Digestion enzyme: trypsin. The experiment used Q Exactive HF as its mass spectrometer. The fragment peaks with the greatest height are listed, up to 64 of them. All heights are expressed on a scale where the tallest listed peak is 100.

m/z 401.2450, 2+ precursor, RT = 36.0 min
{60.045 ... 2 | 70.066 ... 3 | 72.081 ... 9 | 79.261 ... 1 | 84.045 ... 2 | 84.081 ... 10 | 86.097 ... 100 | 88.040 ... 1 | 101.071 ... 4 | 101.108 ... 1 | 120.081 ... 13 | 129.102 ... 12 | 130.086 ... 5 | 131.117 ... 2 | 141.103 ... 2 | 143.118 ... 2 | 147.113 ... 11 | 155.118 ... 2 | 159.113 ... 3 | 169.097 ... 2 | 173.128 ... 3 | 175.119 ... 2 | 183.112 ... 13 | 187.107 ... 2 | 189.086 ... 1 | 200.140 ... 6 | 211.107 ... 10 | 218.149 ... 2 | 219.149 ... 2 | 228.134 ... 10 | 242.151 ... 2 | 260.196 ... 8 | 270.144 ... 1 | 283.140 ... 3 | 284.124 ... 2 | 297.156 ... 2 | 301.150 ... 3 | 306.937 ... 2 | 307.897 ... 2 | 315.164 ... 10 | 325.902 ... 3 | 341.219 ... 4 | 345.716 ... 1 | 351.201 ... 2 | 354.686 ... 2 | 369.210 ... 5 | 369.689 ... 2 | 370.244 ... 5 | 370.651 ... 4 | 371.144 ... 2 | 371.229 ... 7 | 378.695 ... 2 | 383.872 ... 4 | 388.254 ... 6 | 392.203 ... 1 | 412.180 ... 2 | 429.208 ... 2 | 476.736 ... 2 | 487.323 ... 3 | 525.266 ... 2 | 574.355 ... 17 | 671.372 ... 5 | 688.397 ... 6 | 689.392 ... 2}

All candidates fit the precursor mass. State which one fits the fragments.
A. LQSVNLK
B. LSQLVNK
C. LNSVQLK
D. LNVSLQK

Answer: C
A count of matched b and y ions gives 4 for A, 2 for B, 8 for C and 5 for D.

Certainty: 99%
Interpreted peaks: 60.045 imm(S) | 72.081 imm(V) | 84.045 imm(Q-NH3) | 84.081 imm(K-NH3) | 86.097 imm(L/I) | 101.071 imm(Q) | 101.108 imm(K) | 129.102 y1-H2O | 130.086 y1-NH3 | 147.113 y1 | 159.113 internal SV-CO | 169.097 internal SV-H2O | 187.107 internal SV | 200.140 a2 | 211.107 b2-NH3 | 228.134 b2 | 242.151 internal QL | 260.196 y2 | 283.140 internal NSV-H2O | 297.156 b3-H2O | 301.150 internal NSV | 315.164 b3 | 341.219 internal VQL | 370.244 y3-H2O | 371.229 y3-NH3 | 388.254 y3 | 429.208 internal NSVQ | 487.323 y4 | 525.266 b5-NH3 | 574.355 y5 | 671.372 y6-NH3 | 688.397 y6